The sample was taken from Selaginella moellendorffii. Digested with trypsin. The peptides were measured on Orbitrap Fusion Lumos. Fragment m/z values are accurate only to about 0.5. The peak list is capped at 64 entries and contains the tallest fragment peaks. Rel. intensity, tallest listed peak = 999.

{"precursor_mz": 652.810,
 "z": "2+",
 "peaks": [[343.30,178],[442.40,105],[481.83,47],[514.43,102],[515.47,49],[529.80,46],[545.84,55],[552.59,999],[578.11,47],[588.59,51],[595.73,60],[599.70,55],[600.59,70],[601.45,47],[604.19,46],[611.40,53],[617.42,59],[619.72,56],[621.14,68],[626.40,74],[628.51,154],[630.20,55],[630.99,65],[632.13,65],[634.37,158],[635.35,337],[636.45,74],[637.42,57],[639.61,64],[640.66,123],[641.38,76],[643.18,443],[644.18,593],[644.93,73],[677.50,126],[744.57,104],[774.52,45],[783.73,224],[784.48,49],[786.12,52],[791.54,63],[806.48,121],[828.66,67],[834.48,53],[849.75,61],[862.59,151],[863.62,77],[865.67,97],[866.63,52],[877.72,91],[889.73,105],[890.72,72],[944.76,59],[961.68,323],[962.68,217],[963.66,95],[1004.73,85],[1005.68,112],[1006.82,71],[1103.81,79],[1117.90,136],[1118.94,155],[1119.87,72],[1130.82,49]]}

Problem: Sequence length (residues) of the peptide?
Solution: Residue count: 11.

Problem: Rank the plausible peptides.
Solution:
  SNPEAEYPELR - 0.99

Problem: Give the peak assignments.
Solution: 514.43 = y4; 677.50 = y5; 806.48 = y6; 877.72 = y7; 552.59 = y9^2; 628.51 = b6; 791.54 = b7; 611.40 = b6-NH3; 644.18 = prec-H2O^2

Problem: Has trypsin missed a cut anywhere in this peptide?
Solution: There are none.

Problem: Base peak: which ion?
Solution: That's y9^2 at m/z 552.59, in other words the last 9 residues (PEAEYPELR), charge 2+.